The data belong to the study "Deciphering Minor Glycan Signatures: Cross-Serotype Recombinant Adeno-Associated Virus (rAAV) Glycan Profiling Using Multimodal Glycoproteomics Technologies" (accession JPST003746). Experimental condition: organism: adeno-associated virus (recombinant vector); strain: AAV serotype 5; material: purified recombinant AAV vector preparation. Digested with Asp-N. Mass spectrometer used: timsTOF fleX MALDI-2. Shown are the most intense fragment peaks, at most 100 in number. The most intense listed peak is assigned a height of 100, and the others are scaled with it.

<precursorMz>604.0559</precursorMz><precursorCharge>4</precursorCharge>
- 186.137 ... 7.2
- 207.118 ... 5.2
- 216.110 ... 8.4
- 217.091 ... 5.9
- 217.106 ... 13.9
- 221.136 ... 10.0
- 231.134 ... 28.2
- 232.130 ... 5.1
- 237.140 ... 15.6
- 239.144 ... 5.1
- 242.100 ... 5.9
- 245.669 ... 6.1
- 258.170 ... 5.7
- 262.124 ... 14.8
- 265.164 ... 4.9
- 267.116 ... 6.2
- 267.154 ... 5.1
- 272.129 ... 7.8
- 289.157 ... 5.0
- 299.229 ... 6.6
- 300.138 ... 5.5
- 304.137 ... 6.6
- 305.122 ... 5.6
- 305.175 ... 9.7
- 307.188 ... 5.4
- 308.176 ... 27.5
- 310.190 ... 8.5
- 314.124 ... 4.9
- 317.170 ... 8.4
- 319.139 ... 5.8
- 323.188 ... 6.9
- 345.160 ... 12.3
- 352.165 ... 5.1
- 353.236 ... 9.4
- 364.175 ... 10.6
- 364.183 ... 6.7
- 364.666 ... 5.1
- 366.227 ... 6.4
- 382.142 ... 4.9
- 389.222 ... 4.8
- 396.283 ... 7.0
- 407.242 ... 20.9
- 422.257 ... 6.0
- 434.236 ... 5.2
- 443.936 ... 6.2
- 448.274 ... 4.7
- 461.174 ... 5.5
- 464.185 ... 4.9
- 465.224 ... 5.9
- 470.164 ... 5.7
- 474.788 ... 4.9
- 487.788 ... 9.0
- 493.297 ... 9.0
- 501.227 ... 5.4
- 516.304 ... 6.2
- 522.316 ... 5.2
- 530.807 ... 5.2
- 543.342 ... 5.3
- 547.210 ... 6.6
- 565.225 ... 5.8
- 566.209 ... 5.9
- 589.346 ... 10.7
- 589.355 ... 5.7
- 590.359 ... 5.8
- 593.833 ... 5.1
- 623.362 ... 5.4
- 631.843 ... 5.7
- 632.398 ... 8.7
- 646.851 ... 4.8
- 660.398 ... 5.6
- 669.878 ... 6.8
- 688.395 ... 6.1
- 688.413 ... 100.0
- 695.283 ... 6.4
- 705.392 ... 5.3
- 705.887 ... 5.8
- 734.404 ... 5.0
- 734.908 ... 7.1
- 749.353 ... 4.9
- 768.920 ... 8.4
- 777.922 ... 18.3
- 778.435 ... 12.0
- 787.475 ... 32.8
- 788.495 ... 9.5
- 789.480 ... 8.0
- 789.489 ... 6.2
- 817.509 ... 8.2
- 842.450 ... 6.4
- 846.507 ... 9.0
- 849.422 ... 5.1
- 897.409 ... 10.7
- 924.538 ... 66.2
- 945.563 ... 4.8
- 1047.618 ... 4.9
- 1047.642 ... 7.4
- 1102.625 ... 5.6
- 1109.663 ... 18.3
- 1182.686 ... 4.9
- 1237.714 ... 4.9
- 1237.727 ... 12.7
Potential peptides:
1. DSFNTFFSETGAGKHVPRAVFV	90%
Mods: none
Chemical formula: C111H161N29O32
Residues the ladder does not order: D1-T5, G11-A12, G13-K14, P17-V22
Assigned peaks: 688.413 (y6), 787.475 (y7), 924.538 (y8), 1109.663 (y10), 1237.714 (y12), 669.878 (y13++), 734.404 (y14++), 777.922 (y15++), 565.225 (b5), 768.920 (y15-H2O++), 842.450 (y16-H2O++), 547.210 (b5-H2O), 734.908 (y14++ isotope)